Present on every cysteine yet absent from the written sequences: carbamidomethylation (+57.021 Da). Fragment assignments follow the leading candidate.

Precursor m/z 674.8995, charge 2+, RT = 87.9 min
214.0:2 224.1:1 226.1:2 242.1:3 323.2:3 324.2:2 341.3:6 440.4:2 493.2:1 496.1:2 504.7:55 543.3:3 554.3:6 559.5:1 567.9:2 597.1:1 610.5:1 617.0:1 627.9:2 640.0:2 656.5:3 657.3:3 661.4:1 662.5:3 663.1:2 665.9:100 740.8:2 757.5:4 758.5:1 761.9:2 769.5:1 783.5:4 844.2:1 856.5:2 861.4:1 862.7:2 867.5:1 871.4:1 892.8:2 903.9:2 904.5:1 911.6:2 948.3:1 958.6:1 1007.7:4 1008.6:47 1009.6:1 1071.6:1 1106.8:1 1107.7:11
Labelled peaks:
- 242.1: b2
- 323.2: b3-18
- 341.3: b3
- 440.4: y4
- 504.7: y9^2
- 554.3: y10^2
- 662.5: b6-17
- 665.9: prec-18^2
- 783.5: y7
- 1008.6: y9
- 1009.6: y9 iso1
- 1107.7: y10
Ranked matches: {"QIVPQITEALTK(+8)": "almost certain"}
Mods: a heavy SILAC label on K12; Molecular formula: C54[13C]6H105N13[15N]2O19; Calculated monoisotopic mass: 1347.7853 Da; Mass error: -0.6 ppm; Explained intensity: 78%; Cleavages seen: 4 of 11; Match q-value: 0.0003; Source protein: Probable manganese-dependent inorganic pyrophosphatase (ppaC, P65752); Observed mass: 1347.784 Da

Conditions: Sample from Staphylococcus aureus subsp. aureus str. Newman. The proteins had been digested by trypsin. The technique used to fragment the peptides was CID. Fragment m/z values are accurate only to about 0.5.